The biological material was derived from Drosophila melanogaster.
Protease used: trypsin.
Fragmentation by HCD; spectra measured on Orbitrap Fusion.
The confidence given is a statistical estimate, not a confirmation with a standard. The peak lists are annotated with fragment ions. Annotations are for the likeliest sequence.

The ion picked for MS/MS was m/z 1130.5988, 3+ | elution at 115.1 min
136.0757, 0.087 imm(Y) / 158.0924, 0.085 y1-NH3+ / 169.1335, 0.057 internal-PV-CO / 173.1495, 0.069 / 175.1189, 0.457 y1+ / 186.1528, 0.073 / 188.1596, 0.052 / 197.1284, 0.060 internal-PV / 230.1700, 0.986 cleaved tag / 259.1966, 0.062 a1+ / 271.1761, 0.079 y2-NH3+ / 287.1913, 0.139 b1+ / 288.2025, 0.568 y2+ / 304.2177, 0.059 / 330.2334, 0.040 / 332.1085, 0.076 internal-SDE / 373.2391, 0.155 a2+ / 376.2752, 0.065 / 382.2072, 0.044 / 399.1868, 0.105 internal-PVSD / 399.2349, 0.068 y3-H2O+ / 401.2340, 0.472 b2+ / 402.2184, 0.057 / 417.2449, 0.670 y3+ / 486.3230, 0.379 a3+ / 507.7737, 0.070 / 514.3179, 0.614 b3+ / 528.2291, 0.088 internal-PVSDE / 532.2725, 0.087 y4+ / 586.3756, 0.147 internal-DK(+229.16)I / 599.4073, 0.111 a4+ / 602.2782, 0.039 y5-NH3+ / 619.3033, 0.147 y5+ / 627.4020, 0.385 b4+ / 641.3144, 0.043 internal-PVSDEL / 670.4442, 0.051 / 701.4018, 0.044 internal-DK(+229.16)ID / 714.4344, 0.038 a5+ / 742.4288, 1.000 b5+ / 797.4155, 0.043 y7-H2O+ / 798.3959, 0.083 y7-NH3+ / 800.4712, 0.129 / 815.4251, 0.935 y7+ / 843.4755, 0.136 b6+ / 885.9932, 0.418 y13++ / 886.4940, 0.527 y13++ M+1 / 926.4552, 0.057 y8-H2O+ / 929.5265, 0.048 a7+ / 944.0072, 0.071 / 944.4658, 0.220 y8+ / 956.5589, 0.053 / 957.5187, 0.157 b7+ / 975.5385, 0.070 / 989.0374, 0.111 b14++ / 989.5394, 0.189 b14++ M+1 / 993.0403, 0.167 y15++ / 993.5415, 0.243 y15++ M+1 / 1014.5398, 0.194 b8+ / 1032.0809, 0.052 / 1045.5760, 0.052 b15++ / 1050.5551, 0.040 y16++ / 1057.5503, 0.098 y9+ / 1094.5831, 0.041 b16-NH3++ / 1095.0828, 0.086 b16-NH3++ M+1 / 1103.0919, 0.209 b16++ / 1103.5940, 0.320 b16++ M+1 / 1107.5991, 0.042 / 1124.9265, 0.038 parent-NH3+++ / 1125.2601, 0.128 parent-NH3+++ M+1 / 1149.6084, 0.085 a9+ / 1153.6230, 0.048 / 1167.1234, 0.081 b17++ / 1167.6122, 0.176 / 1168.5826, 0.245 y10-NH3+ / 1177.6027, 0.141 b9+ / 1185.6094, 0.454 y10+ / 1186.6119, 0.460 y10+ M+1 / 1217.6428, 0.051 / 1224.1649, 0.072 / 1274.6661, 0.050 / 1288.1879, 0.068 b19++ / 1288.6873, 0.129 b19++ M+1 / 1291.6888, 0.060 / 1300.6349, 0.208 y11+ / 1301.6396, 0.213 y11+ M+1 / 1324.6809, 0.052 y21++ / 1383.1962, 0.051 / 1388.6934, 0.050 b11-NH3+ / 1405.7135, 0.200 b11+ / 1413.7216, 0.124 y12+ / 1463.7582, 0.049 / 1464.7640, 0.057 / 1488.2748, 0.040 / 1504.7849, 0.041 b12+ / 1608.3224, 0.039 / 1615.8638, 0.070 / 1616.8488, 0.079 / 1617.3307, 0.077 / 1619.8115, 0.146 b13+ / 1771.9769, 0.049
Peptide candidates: {"(+229.16)-GNLLDTNGYLDVDK(+229.16)IDQIEPVSDELR": 0.99}
PTMs: a TMT 6/10/11-plex tag on the N-terminus and a TMT 6/10/11-plex tag on K14; Precursor error: -0.6 ppm; Bonds covered: 24 of 25; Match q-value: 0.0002; Taxon: Drosophila melanogaster; Neutral mass: 3388.775 Da